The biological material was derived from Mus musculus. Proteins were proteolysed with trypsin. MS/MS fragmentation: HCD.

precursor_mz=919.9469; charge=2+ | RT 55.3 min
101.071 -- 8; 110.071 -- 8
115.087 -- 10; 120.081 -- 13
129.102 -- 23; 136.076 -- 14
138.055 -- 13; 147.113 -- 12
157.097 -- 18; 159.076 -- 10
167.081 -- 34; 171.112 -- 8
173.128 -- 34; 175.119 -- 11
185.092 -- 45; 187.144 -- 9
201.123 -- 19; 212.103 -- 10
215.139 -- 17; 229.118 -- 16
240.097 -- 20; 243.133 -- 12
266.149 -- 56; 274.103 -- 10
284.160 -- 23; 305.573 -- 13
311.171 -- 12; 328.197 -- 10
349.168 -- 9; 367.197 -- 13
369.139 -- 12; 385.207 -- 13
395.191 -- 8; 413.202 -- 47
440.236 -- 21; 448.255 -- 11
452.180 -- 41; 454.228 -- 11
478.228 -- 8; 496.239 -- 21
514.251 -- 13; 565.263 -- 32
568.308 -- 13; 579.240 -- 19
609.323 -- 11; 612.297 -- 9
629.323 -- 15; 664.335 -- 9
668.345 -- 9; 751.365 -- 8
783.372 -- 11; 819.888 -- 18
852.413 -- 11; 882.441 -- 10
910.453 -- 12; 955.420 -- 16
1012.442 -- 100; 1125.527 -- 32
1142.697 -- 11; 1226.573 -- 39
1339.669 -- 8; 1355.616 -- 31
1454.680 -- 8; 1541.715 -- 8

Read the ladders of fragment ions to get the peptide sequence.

The precursor sits at m/z 919.9469 with charge 2+, so the neutral mass is 1837.879 Da.

y ladder, starting at 19.018 for water plus a proton, read from the C-terminus:
y1 147.113: +128.095 = K
y3 349.168: +202.055 = a gap that could be D + S
y4 452.180: +103.012 = C
y5 565.263: +113.083 = L/I
y6 664.335: +99.072 = V
y7 751.365: +87.030 = S
y8 852.413: +101.048 = T
y9 955.420: +103.007 = C
y10 1012.442: +57.022 = G
y11 1125.527: +113.085 = L/I
y12 1226.573: +101.046 = T
y13 1355.616: +129.043 = E
y14 1454.680: +99.064 = V
y15 1541.715: +87.035 = S
The whole peptide (MH+) lies 297.17 above the last y ion, matching residues not identified by this step

b series, N-terminal end first, starting from the mass of a proton (1.007):
b2 201.123: +200.116 = a gap that could be L/I + S, or T + V
b4 385.207: +184.084 = a gap that could be P + S

Given the precursor mass, the b ion at 201.123 and the y ion at 1541.715 break bonds that are 97.06 apart: P

Together the steps give {200.116}PSVETLGCTSVLC{202.055}K, with each open stretch written as its mass. Any L could be I.

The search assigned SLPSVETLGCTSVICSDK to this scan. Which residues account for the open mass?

SL weighs 200.116, for the gap of 200.116.
SD weighs 202.059, for the gap of 202.055.
Peptide mass: 1837.880 Da (calculated).

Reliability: 99%
What each peak is:
129.102 → y1-H2O
147.113 → y1
173.128 → a2
201.123 → b2
266.149 → int(PSV-H2O)
284.160 → int(PSV)
349.168 → y3
367.197 → b4-H2O
385.207 → b4
413.202 → int(PSVE)
452.180 → y4
514.251 → int(PSVET)
565.263 → y5
664.335 → y6
751.365 → y7
819.888 → y16 2+
852.413 → y8
955.420 → y9
1012.442 → y10
1125.527 → y11
1226.573 → y12
1355.616 → y13
1454.680 → y14
1541.715 → y15